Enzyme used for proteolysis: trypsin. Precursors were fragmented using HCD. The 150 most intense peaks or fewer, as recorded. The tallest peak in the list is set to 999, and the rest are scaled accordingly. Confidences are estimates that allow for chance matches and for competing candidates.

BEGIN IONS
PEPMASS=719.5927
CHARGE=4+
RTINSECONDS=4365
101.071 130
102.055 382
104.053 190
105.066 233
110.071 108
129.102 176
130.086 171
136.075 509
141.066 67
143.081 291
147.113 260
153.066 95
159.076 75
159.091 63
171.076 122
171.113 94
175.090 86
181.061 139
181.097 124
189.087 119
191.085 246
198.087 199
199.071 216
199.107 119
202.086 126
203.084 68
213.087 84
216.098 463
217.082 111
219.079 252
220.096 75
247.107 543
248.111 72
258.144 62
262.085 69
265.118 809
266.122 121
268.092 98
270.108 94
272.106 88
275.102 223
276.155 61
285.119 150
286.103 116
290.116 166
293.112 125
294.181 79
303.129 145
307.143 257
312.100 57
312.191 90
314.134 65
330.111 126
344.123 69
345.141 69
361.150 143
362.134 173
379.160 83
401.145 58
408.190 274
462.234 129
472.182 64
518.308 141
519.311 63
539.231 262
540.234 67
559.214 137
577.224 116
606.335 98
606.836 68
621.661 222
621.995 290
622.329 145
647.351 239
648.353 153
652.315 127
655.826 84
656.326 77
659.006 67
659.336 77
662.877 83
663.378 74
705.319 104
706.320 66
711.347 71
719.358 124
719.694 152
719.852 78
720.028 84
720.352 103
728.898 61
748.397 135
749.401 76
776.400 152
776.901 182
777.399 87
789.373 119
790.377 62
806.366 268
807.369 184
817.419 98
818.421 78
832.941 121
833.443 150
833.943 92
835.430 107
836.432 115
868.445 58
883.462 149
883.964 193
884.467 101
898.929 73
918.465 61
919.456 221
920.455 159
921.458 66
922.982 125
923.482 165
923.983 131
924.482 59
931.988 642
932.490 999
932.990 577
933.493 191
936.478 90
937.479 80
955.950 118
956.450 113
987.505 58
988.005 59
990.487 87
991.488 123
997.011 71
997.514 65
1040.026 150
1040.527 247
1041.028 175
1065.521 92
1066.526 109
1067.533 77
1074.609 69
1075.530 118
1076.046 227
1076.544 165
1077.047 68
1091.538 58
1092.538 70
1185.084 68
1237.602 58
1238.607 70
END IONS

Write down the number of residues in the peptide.
24 residues long.

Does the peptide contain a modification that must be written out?
Yes, record carbamidomethylation on C23.

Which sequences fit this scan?
EYSQSMASEPTLLQHRVEHLMTC[Carbamidomethyl]K
Estimated confidence: confident, 99%
Alternative assignments: n/a

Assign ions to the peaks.
101.071 imm Q, 102.055 a1+, 104.053 imm M, 110.071 imm H, 129.102 y1-H2O+, 130.086 y1-NH3+, 136.075 imm Y, 147.113 y1+, 265.118 a2+, 266.122 a2+ M+1, 275.102 b2-H2O+, 285.119 SQS-H2O internal, 290.116 y2-NH3+, 293.112 b2+, 294.181 PTL-H2O internal, 303.129 SQS internal, 307.143 y2+, 312.191 PTL internal, 314.134 SEP internal, 361.150 YSQ-H2O internal, 362.134 b3-H2O+, 379.160 YSQ internal, 408.190 y3+, 539.231 y4+, 540.234 y4+ M+1, 577.224 b5-H2O+, 621.661 y15+++, 621.995 y15+++ M+1, 622.329 y15+++ M+2, 652.315 y5+, 655.826 y10++, 656.326 y10++ M+1, 711.347 y11-NH3++, 776.400 y12++, 776.901 y12++ M+1, 777.399 y12++ M+2, 789.373 y6+, 790.377 y6+ M+1, 832.941 y13++, 833.443 y13++ M+1, 833.943 y13++ M+2, 883.462 y14++, 883.964 y14++ M+1, 884.467 y14++ M+2, 922.982 y15-H2O++, 923.482 y15-NH3++, 923.983 y15-NH3++ M+1, 924.482 y15-NH3++ M+2, 931.988 y15++, 932.490 y15++ M+1, 932.990 y15++ M+2, 933.493 y15++ M+3, 987.505 y16-H2O++, 988.005 y16-H2O++ M+1, 1040.026 y17++, 1040.527 y17++ M+1, 1041.028 y17++ M+2

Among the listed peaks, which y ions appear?
y1, y2, y3, y4, y5, y6, y10, y12, y13, y14, y15 and y17.

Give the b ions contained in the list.
b2.

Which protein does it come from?
Epidermal growth factor receptor kinase substrate 8-like protein 3 (Eps8l3, Q91WL0), residues 15 to 38.